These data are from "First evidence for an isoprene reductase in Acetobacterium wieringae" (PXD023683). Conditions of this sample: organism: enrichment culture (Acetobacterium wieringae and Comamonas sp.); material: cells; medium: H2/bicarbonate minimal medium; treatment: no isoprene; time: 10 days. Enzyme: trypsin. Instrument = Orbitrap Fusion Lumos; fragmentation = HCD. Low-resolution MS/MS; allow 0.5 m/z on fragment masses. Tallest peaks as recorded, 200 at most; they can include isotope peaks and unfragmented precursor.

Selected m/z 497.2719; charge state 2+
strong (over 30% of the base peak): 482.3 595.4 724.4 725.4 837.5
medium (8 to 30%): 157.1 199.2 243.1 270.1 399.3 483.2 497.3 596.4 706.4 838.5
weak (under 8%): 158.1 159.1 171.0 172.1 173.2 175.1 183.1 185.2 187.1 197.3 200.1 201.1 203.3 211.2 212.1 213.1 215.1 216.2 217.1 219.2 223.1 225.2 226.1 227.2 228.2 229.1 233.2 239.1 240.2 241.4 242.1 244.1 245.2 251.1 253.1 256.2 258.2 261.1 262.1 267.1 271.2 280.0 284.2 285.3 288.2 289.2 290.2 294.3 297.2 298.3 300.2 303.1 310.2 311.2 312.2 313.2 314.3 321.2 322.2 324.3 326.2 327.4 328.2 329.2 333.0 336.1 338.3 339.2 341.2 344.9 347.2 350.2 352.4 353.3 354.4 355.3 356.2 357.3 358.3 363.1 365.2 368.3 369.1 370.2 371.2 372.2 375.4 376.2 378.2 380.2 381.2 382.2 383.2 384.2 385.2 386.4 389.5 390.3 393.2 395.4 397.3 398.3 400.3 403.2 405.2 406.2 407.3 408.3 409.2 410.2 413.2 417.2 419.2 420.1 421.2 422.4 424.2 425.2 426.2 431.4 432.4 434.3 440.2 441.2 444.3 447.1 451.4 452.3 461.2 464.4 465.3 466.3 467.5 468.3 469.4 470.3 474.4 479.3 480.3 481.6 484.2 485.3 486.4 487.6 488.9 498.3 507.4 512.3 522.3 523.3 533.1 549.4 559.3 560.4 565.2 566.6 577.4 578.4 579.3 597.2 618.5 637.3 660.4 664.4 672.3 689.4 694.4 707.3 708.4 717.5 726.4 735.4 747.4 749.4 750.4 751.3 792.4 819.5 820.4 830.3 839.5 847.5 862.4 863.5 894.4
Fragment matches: 175.1 [y1+], 338.3 [y2+], 425.2 [y3+], 482.3 [y4+], 595.4 [y5+], 724.4 [y6+], 837.5 [y7+], 157.1 [b1+], 270.1 [b2+], 399.3 [b3+], 321.2 [y2-NH3+], 464.4 [y4-H2O+], 465.3 [y4-NH3+], 706.4 [y6-H2O+], 382.2 [b3-NH3+], 383.2 [b3-NH3+ isotope], 400.3 [b3+ isotope], 466.3 [y4-NH3+ isotope], 483.2 [y4+ isotope], 596.4 [y5+ isotope], 725.4 [y6+ isotope], 838.5 [y7+ isotope]
Rank 1: [Carbamyl]-LIEIGSYR, 0.85 / another sequence or form, 0.15
Modified residues: carbamylation on the N-terminus | Theoretical neutral mass: 992.5291 Da | Share of listed intensity explained: 63% | Bond coverage: 7 of 7 | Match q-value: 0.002